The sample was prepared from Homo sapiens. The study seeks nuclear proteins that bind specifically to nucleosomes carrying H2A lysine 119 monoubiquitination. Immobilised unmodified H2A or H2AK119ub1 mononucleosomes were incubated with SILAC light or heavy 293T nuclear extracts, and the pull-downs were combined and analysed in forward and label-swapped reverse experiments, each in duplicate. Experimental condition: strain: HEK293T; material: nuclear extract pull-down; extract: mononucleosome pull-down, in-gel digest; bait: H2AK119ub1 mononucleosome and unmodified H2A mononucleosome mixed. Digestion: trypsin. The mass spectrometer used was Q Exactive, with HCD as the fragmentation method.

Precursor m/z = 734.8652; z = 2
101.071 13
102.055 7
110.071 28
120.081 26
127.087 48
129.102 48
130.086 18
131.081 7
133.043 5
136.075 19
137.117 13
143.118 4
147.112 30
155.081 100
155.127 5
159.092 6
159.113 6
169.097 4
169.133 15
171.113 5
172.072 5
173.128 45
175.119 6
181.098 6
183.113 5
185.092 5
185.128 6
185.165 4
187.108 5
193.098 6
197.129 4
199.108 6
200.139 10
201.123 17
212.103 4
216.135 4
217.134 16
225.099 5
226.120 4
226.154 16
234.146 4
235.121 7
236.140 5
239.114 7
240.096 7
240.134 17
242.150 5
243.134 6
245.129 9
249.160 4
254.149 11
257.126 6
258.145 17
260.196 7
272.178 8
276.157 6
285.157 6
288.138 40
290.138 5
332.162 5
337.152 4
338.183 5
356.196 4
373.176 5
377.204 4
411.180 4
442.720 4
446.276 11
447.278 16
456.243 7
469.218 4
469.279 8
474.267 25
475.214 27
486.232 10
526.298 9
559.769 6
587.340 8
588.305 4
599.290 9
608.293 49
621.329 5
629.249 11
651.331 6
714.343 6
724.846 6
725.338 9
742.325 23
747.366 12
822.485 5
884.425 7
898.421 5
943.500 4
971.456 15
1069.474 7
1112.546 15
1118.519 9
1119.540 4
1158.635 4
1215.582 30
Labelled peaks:
147.11	y1 +K
276.16	y2 +E
377.20	y3 +T
587.34	y5 +LP
747.37	y6 +C(+57.02)
884.43	y7 +H
442.72	y7^2
971.46	y8 +S
486.23	y8^2
1118.52	y9 +F
559.77	y9^2
1215.58	y10 +P
608.29	y10^2
155.08	b2 +GP
254.15	b3 +V
129.10	y1-18
130.09	y1-17
258.15	y2-18
456.24	y4-18
599.29	y10-18^2
236.14	b3-18
127.09	a2
226.15	a3
169.13	int. PV-28
171.11	int. PT-28
181.10	int. PT-18
197.13	int. PV
199.11	int. PT
217.13	int. PF-28
225.10	int. SH
245.13	int. PF
332.16	int. PFS
411.18	int. HC(+57.02)L
469.22	int. PFSH
629.25	int. PFSHC(+57.02)
102.06	Imm-E
110.07	Imm-H
120.08	Imm-F
133.04	Imm-C(cam)
Putative IDs:
1. GPVPFSHC(+57.02)LPTEK - very high
Modified residues: carbamidomethylation on C8 | Formula: C66H101N17O19S | Source protein: Serine/threonine-protein kinase haspin (HASPIN, Q8TF76) | Location: 471-483